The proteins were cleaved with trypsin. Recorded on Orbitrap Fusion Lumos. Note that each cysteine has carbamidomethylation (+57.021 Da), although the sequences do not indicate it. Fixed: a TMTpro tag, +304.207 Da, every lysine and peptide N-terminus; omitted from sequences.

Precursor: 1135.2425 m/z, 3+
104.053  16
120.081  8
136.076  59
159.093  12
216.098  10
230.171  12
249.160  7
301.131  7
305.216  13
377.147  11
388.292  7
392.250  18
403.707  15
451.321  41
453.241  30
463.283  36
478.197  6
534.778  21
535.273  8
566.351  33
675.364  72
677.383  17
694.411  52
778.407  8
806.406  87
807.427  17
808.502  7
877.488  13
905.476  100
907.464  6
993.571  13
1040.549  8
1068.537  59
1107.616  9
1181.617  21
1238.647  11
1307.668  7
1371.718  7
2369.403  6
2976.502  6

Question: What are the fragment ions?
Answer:
y1 +K 451.321
y2 +D 566.351
y3 +Q 694.411
y5 +WI 993.571
y6 +N 1107.616
y8 +TY 1371.718
b1 +S 392.250
b2 +A 463.283
b4 +PD 675.364
b5 +M 806.406
b6 +V 905.476
b7 +Y 1068.537
b8 +L 1181.617
b9 +G 1238.647
y3-NH3 677.383
b10-H2O 1307.668
a5 778.407
a7 1040.549
int TN 216.098
int NW 301.131
int NFD 377.147
int TNFD 478.197
imm M 104.053
imm F 120.081
imm Y 136.076
imm W 159.093
whole tag 305.216

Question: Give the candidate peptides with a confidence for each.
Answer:
  SAPDMVYLGSMTNFDVTYNWIQDK (prob. 99%)

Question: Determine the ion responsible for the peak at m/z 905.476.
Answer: The peak at m/z 905.476 comes from b6, that is, the first 6 residues (SAPDMV), charge 1+.